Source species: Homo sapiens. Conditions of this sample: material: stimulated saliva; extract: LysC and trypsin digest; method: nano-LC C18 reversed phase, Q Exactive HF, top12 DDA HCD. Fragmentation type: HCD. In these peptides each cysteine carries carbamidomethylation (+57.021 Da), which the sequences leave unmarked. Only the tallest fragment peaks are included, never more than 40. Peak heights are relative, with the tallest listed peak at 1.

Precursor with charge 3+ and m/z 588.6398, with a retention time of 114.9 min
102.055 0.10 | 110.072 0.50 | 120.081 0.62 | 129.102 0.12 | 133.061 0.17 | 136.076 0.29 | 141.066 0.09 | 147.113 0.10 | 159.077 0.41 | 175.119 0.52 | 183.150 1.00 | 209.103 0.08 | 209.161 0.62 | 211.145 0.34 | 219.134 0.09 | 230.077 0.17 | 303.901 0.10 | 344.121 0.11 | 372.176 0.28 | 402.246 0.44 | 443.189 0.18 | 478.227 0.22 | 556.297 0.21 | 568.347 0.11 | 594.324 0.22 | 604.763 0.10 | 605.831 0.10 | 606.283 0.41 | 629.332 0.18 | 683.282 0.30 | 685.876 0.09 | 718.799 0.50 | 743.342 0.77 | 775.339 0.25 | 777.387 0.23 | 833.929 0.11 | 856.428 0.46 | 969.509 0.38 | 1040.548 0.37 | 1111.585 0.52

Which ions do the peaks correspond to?
  110.072 imm(H)
  175.119 y1
  183.150 a2
  211.145 b2
  230.077 int ND
  344.121 int NDN
  372.176 y6(2+)
  443.189 int NDNV
  478.227 y4
  556.297 y10(2+)
  605.831 y11(2+)
  606.283 y5
  743.342 y6
  777.387 y14(2+)
  833.929 y15(2+)
  856.428 y7
  969.509 y8
  1040.548 y9
  1111.585 y10

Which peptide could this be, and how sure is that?
PLNDNVAALLHQSTDR, firm, 99%

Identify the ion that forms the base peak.
That's a2 at m/z 183.150, in other words the first 2 residues (PL), charge 1+, minus CO.

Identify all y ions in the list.
y1, y4, y5, y6, y7, y8, y9, y10, y11, y14 and y15.